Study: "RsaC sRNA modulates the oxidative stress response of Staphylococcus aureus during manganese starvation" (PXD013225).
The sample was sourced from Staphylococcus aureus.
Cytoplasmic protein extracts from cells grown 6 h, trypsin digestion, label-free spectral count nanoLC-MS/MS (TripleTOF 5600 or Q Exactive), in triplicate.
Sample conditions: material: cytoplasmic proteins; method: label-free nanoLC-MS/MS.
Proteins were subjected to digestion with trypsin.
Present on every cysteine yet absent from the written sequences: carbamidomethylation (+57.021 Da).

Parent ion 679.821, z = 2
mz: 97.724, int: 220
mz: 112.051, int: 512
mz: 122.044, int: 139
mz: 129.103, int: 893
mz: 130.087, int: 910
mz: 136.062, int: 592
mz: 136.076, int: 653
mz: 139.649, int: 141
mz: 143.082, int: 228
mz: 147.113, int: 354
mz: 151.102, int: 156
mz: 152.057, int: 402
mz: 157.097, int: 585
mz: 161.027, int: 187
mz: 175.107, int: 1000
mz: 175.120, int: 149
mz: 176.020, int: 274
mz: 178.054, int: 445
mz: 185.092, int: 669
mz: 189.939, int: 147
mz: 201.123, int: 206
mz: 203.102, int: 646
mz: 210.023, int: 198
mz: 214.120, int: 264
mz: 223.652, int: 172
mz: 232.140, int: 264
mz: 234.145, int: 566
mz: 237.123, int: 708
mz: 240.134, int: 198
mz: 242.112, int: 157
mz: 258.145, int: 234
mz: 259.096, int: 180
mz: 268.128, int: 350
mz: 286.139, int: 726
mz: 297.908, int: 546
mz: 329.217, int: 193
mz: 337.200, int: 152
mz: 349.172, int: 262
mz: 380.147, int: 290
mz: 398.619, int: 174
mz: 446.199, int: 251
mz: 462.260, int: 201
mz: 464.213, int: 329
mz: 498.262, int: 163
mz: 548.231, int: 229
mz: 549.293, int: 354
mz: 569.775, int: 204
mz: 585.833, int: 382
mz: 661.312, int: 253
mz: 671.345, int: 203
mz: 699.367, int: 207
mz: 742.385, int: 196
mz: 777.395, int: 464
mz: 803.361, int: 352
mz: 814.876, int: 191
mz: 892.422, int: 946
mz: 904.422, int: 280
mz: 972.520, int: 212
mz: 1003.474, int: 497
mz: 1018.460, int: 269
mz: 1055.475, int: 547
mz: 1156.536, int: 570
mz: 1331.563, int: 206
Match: TTTYDVESIDSK (prob. 99%)
PTMs: none
Molecular formula: C57H91N13O25
Calculated mass: 1357.6249 Da
Explained intensity: 47%
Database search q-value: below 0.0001
Peak assignments: 147.113 (y1); 234.145 (y2); 349.172 (y3); 462.260 (y4); 549.293 (y5); 777.395 (y7); 892.422 (y8); 1055.475 (y9); 1156.536 (y10); 203.102 (b2); 129.103 (y1-H2O); 130.087 (y1-NH3); 661.312 (y6-NH3); 569.775 (y10-H2O²⁺); 185.092 (b2-H2O); 286.139 (b3-H2O); 175.107 (a2); 201.123 (int SI); 380.147 (int TYD); 136.076 (imm. Y)